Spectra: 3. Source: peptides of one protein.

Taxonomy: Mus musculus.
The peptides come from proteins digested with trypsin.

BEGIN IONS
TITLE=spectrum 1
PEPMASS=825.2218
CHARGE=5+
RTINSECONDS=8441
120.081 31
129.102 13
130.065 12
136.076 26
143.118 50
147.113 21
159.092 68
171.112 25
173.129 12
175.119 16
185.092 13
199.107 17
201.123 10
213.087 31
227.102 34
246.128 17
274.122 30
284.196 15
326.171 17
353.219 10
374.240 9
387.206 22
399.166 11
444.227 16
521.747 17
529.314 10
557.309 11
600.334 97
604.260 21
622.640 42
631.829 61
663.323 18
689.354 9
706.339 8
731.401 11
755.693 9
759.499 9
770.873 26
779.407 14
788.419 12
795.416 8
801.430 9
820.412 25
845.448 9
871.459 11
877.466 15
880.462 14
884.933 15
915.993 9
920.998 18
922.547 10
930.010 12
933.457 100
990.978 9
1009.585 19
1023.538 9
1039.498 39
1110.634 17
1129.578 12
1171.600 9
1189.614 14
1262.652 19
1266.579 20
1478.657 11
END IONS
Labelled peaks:
- 120.08: F immonium
- 129.10: y1-H2O+
- 136.08: Y immonium
- 143.12: a2+
- 147.11: y1+
- 159.09: W immonium
- 171.11: b2+
- 173.13: internal-IS-CO
- 185.09: internal-PS
- 199.11: internal-PE-CO
- 201.12: internal-IS
- 213.09: internal-PD
- 227.10: internal-PE
- 246.13: internal-IC(cam)-CO
- 274.12: internal-IC(cam)
- 284.20: b3+
- 326.17: internal-PEV
- 374.24: y3+
- 387.21: internal-IIC(cam)
- 399.17: internal-WPD
- 444.23: b4+
- 529.31: a5+
- 557.31: b5+
- 600.33: y5+
- 604.26: internal-PEVYD
- 622.64: y15+++
- 631.83: y10++
- 663.32: internal-PFRFD
- 731.40: b13++
- 770.87: y12++
- 788.42: b14++
- 820.41: y13++
- 871.46: b16-H2O++
- 880.46: b16++
- 884.93: y14++
- 921.00: b17-H2O++
- 930.01: b17++
- 933.46: y15++
- 990.98: y16++
- 1039.50: y17++
- 1262.65: y10+
Peptide matches:
1. GIIC(cam)LISIFGIHHNPSVWPDPEVYDPFRFDPENIK (strong, 90%)

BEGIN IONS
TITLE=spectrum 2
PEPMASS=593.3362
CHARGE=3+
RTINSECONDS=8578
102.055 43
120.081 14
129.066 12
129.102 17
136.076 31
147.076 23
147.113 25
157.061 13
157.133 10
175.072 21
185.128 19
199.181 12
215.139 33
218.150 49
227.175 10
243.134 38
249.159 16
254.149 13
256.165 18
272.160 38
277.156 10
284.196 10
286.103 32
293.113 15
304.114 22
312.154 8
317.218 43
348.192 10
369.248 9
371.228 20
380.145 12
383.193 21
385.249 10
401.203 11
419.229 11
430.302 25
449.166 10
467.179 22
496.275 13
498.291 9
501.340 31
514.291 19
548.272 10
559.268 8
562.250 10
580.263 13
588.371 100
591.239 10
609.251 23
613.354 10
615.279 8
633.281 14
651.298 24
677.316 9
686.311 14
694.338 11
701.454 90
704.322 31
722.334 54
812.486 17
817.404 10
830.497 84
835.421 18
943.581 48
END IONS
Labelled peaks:
- 102.06: E immonium
- 129.10: y1-H2O+
- 136.08: Y immonium
- 147.08: a2+
- 147.11: y1+
- 157.06: b2-H2O+
- 157.13: internal-IA-CO
- 175.07: b2+
- 185.13: internal-IA
- 199.18: internal-IL-CO
- 215.14: internal-LE-CO
- 218.15: y2+
- 227.18: internal-IL
- 243.13: internal-LE
- 249.16: internal-YI-CO
- 254.15: internal-LSA-H2O
- 256.17: internal-IAA
- 272.16: internal-LSA
- 277.16: internal-YI
- 284.20: internal-ALV
- 286.10: b3-H2O+
- 293.11: internal-EY
- 304.11: b3+
- 317.22: y3+
- 348.19: internal-YIA
- 369.25: internal-IAAI
- 371.23: internal-SALV
- 380.15: internal-SEY
- 401.20: internal-ELSA
- 419.23: internal-YIAA
- 430.30: y4+
- 449.17: b4-H2O+
- 467.18: b4+
- 501.34: y5+
- 562.25: b5-H2O+
- 580.26: b5+
- 588.37: y6+
- 633.28: b6-H2O+
- 651.30: b6+
- 694.34: a7+
- 701.45: y7+
- 704.32: b7-H2O+
- 722.33: b7+
- 812.49: y8-H2O+
- 817.40: b8-H2O+
- 830.50: y8+
- 835.42: b8+
- 943.58: y9+
Peptide matches:
1. SSEYIAAILELSALVAK (very strong, 99%)

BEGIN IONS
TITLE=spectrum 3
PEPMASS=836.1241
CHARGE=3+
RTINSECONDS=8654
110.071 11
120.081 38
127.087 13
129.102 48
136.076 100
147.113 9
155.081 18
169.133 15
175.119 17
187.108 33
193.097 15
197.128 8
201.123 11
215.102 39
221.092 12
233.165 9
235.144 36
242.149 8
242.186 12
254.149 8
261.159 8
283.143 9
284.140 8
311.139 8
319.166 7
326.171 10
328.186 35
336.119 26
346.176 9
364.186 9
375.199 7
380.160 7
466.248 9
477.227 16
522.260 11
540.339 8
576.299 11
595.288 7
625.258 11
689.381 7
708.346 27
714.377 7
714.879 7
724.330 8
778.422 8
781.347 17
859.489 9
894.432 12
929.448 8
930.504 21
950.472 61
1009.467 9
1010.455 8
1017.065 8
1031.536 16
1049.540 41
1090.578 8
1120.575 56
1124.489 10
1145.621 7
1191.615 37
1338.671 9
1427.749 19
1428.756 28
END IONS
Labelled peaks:
- 120.08: F immonium
- 129.10: y1-H2O+
- 136.08: Y immonium
- 147.11: y1+
- 187.11: a2+
- 215.10: b2+
- 328.19: b3+
- 346.18: internal-YSI-H2O
- 364.19: internal-YSI
- 477.23: y5+
- 576.30: y6+
- 689.38: y7+
- 714.38: y14++
- 714.88: y14++ 13C
- 778.42: y15++
- 859.49: y9+
- 1031.54: y11+
- 1427.75: y14+
- 1428.76: y14+ 13C
Peptide matches:
1. DVIFYSILKPWLGDGLLVSAGDK (very strong, 99%)

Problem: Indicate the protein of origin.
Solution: Leukotriene-B4 omega-hydroxylase 3 (Cyp4f14, Q9EP75).

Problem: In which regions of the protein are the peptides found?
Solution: DVIFYSILKPWLGDGLLVSAGDK (121-143), SSEYIAAILELSALVAK (218-234), GIICLISIFGIHHNPSVWPDPEVYDPFRFDPENIK (417-451).

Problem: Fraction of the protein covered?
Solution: Together they cover 75 out of 524 residues (14%).